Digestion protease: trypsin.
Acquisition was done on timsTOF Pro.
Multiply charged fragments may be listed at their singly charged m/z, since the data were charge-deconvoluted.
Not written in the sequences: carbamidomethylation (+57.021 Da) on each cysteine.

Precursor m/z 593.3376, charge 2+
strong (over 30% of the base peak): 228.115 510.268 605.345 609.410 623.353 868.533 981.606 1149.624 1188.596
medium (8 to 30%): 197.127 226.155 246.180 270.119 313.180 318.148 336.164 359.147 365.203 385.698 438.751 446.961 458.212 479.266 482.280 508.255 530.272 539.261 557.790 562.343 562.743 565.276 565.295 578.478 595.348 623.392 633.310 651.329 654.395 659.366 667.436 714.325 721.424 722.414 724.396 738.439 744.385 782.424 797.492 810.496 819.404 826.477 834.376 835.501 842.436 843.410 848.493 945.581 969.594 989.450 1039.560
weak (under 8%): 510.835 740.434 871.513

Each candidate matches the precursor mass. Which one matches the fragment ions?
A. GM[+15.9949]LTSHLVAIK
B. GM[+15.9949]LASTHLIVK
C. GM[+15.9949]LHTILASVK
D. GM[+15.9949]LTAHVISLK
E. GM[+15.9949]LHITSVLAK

Option B, GM[+15.9949]LASTHLIVK.

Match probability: 99%
Identified fragments: [(981.606, "y_9"), (868.533, "y_8"), (609.410, "y_5"), (1039.560, "b_10"), (714.325, "b_7"), (458.212, "b_5-H2O"), (246.180, "y_2"), (797.492, "y_7"), (318.148, "b_3")]